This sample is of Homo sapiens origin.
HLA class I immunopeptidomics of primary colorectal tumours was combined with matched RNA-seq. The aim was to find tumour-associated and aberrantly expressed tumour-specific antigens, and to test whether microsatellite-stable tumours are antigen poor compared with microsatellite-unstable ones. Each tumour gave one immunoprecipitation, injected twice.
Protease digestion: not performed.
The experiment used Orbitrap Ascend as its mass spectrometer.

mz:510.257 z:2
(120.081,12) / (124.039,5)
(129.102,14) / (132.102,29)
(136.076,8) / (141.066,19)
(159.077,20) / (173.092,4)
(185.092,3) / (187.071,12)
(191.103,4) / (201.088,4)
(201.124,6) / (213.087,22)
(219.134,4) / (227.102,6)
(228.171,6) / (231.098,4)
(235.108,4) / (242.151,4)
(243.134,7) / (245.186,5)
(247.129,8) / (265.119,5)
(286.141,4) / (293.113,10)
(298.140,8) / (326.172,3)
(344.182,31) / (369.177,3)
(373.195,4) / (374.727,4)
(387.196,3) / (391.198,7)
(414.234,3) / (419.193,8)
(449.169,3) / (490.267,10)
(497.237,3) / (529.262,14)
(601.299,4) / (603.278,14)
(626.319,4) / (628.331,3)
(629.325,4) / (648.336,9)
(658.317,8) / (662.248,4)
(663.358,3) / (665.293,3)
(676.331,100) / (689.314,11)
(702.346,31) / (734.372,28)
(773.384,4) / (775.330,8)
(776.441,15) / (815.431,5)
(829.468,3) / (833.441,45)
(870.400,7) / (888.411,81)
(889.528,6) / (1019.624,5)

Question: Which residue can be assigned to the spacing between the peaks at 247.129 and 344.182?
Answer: Peak-to-peak difference 97.053; matches proline (P), residue mass 97.053.

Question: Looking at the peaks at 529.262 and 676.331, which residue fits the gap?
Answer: The observed gap, 147.069, agrees with the residue mass of phenylalanine (F), 147.068.

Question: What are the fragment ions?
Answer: 132.102 -> y1; 247.129 -> y2; 344.182 -> y3; 734.372 -> y6; 833.441 -> y7; 187.071 -> b2; 286.141 -> b3; 414.234 -> b4; 529.262 -> b5; 676.331 -> b6; 773.384 -> b7; 387.196 -> b7²⁺; 888.411 -> b8; 326.172 -> y3-H2O; 815.431 -> y7-H2O; 658.317 -> b6-H2O; 870.400 -> b8-H2O; 159.077 -> a2; 648.336 -> a6; 185.092 -> internal PD-CO; 213.087 -> internal PD; 228.171 -> internal VK; 391.198 -> internal KDF; 490.267 -> internal VKDF; 120.081 -> immonium F

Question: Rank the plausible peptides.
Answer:
* GEVKDFPDL	confident, 99%

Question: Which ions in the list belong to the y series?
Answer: y1, y2, y3, y6 and y7.